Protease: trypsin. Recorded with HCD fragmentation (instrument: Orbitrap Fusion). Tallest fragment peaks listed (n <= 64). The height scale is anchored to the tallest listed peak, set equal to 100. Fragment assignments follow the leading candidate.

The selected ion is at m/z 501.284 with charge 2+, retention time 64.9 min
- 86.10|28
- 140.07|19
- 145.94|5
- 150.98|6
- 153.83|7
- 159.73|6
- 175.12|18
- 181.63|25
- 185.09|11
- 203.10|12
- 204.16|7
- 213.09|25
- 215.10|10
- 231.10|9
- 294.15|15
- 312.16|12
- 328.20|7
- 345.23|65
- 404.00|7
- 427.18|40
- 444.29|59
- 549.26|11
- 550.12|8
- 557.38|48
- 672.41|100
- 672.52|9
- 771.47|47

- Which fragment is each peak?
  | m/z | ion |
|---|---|
| 175.12 | y1+ +R |
| 345.23 | y3+ +GL |
| 444.29 | y4+ +V |
| 557.38 | y5+ +L |
| 672.41 | y6+ +D |
| 771.47 | y7+ +V |
| 231.10 | b2+ +ET |
| 328.20 | y3-NH3+ |
| 213.09 | b2-H2O+ |
| 312.16 | b3-H2O+ |
| 427.18 | b4-H2O+ |
| 203.10 | a2+ |
| 215.10 | internal VD |
| 86.10 | imm L/I |

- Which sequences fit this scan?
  {"ETVDLVGLR": "confident, 99%"}

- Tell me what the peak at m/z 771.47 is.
  At m/z 771.47: y7+, corresponding to the last 7 residues (VDLVGLR), charge 1+.

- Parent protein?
  Elongation factor Tu, chloroplastic (TUFA, P17745), residues 318 to 326 (other genes whose proteins hold it: 1).